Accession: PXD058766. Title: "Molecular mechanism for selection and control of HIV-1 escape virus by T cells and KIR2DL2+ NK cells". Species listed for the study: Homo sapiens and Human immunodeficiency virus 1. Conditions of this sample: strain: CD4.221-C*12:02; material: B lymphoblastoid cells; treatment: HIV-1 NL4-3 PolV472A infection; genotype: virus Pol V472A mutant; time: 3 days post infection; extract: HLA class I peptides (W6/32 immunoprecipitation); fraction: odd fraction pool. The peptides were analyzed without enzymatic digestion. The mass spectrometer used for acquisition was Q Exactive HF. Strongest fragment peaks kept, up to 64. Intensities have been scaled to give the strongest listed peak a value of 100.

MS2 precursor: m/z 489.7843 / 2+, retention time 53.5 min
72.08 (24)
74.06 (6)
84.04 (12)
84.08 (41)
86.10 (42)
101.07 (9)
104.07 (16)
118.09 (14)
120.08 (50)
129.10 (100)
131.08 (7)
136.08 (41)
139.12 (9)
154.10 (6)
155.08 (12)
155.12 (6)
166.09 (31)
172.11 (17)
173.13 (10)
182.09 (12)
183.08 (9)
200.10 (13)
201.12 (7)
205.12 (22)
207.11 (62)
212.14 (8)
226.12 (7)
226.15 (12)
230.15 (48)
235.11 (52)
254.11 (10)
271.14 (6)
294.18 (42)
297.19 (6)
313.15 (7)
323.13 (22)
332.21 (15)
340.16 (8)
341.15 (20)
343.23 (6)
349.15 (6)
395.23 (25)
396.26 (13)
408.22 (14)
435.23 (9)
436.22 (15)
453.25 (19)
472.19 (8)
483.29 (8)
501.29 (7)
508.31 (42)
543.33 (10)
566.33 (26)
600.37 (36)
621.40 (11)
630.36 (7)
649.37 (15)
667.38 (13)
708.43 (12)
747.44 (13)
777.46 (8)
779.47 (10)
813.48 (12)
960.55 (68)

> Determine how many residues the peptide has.
The peptide has 9 residues.

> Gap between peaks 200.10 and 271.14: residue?
Taking the difference yields 71.04, in agreement with alanine (A), residue mass 71.04.

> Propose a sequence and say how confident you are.
QAASILTKF (0.99)

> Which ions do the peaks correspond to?
166.09 = y1, 294.18 = y2, 395.23 = y3, 508.31 = y4, 621.40 = y5, 708.43 = y6, 779.47 = y7, 200.10 = b2, 271.14 = b3, 813.48 = b8, 182.09 = b2-H2O, 183.08 = b2-NH3, 254.11 = b3-NH3, 340.16 = b4-H2O, 341.15 = b4-NH3, 453.25 = b5-H2O, 566.33 = b6-H2O, 667.38 = b7-H2O, 101.07 = a1, 172.11 = a2, 343.23 = int. LTK, 74.06 = immonium T, 84.04 = immonium Q-NH3, 84.08 = immonium K-NH3, 86.10 = immonium L/I, 120.08 = immonium F

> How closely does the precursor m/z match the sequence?
Theory gives m/z 489.7846; the error is then -0.5 ppm.

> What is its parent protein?
Structural maintenance of chromosomes protein 2 (SMC2, O95347, Homo sapiens), residues 670 to 678.

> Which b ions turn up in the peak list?
b2, b3 and b8.

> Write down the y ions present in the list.
y1, y2, y3, y4, y5, y6 and y7.